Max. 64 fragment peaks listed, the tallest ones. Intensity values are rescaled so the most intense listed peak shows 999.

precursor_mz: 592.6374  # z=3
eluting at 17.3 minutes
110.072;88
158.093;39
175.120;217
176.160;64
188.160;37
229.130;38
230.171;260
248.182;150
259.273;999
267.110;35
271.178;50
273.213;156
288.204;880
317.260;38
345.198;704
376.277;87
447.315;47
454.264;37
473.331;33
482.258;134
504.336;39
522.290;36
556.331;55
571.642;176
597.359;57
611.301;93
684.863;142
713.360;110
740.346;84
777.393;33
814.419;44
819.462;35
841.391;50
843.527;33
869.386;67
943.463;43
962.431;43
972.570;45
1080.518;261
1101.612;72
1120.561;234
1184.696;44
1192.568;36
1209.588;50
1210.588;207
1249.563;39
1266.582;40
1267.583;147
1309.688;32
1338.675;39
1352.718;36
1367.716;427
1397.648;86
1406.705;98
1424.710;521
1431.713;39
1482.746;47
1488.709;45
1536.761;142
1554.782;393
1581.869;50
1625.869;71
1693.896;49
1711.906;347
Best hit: [TMT6plex]-N[Deamidated]HEEEM[Oxidation]K[TMT6plex]DLR
Match confidence: firm, 99%
Other possibilities: -
Share of listed intensity explained: 44%; Bond coverage: 7 of 9; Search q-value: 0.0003; Source protein: Keratin, type I cytoskeletal 10 (KRT10, P13645); Taxon: Homo sapiens; Order taken from the database: M6-D8
Peak identities: y2 at 288.20, b1 at 345.20, b8-CH4SO at 1424.71, y9-CH4SO at 1367.72, whole tag at 230.17, y1 at 175.12, b2 at 482.26, b3 at 611.30, imm. H at 110.07, b4 at 740.35, y7-CH4SO at 1101.61, b5 at 869.39, y2-NH3 at 271.18, a5 at 841.39, y6-CH4SO at 972.57, b8 at 1488.71, y9 at 1431.71, y1-NH3 at 158.09, y5++ at 454.26, y5-CH4SO at 843.53, b7-CH4SO at 1309.69

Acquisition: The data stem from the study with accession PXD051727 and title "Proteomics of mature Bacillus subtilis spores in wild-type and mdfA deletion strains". Source organism: Bacillus subtilis PY79. Recorded for this sample: strain: PY79; material: mature spores; extract: high pH reversed-phase peptide fraction; fraction: 1. The digestion used trypsin. Recorded on Orbitrap Fusion.